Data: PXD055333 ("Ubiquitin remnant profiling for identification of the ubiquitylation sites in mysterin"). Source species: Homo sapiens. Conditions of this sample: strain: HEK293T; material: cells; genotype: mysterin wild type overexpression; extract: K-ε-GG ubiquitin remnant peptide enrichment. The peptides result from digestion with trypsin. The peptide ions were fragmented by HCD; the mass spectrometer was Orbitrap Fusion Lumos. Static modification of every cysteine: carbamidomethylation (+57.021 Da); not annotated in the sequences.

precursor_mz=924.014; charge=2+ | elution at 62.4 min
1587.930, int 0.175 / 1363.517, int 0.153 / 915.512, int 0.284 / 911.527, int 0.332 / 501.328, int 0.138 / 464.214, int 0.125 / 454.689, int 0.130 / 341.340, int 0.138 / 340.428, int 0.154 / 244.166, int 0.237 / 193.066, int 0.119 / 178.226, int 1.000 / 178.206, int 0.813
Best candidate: QMVIDVLHPGK[+114.0429]ATVPK
Probability: 0.60
Alternative assignments: none found
Measured neutral mass: 1846.013 Da
Fragment ions:
244.166 y2
911.527 y8
915.512 prec-NH3 2+
1587.930 y14